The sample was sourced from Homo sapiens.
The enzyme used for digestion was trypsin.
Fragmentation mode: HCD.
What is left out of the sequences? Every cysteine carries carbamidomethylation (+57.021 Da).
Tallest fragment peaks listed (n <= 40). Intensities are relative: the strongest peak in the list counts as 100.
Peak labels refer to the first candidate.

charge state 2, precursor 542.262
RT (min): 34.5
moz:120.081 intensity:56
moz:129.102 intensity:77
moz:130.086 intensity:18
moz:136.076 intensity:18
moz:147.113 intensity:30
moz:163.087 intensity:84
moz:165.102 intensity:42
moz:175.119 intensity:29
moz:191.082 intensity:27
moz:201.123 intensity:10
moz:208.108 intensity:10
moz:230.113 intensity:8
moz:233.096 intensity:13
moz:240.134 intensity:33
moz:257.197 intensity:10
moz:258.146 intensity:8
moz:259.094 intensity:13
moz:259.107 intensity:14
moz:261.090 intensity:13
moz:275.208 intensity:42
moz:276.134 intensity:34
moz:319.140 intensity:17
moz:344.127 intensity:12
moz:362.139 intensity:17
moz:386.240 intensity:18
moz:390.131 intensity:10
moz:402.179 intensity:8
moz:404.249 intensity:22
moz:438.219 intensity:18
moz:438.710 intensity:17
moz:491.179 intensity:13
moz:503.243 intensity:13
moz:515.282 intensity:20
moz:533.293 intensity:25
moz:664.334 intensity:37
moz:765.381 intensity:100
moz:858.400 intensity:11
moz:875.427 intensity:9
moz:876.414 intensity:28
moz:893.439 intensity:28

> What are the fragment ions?
y(1) 147.113
y(2) 275.208
y(3) 404.249
y(4) 533.293
y(5) 664.334
y(6) 765.381
y(7) 893.439
b(1) 191.082
b(2) 319.140
y(1)-H2O 129.102
y(1)-NH3 130.086
y(2)-H2O 257.197
y(3)-H2O 386.240
y(4)-H2O 515.282
y(4)-H2O 2+ 258.146
y(7)-H2O 875.427
y(7)-NH3 876.414
y(7)-H2O 2+ 438.219
y(7)-NH3 2+ 438.710
b(3)-H2O 402.179
a(1) 163.087
QT internal 230.113
TM internal 233.096
EE internal 259.094
ME internal 261.090
TME-H2O internal 344.127
TME internal 362.139
MEE internal 390.131
TMEE internal 491.179
F immonium 120.081

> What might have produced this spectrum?
(+43.01)-FQTMEEKK (high, 99%)

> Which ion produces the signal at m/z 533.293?
That peak, m/z 533.293, is y(4): the last 4 residues (EEKK), charge 1+.